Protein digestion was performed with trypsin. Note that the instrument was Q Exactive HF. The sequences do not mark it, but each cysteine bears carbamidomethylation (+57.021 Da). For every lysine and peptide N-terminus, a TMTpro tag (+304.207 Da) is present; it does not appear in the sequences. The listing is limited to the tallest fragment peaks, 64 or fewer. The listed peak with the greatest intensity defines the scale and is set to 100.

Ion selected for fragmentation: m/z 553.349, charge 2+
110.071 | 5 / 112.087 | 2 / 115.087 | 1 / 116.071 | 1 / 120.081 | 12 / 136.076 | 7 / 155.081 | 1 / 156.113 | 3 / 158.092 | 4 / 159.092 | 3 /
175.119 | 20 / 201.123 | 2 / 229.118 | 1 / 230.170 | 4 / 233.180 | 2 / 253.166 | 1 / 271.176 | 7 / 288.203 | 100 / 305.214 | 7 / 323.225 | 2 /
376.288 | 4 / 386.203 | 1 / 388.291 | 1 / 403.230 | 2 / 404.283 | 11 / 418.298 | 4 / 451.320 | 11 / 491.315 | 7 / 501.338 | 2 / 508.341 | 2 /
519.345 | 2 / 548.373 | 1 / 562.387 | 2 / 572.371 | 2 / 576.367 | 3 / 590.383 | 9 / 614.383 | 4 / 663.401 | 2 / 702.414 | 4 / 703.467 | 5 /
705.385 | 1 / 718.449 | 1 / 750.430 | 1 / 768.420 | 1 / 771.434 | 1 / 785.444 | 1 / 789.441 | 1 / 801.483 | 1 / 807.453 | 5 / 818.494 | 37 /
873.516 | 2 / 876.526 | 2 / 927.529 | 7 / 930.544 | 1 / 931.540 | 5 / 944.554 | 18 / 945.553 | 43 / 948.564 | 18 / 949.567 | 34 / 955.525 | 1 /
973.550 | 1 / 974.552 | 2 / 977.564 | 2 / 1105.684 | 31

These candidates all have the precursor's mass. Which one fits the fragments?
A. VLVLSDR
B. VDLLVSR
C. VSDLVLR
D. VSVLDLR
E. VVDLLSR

Option: D; peptide: VSVLDLR.

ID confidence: fairly high
Other possibilities: VSVIDIR (very low)
Peak identities under the best match: [(112.087, "imm(R-NH3)"), (158.092, "y1-NH3"), (175.119, "y1"), (201.123, "int. LD-CO"), (229.118, "int. LD"), (271.176, "y2-NH3"), (288.203, "y2"), (305.214, "intact tag"), (376.288, "a1"), (386.203, "y3-NH3"), (403.230, "y3"), (404.283, "b1"), (491.315, "b2"), (562.387, "a3"), (572.371, "b3-H2O"), (590.383, "b3"), (702.414, "y6"), (703.467, "b4"), (818.494, "b5"), (1105.684, "prec")]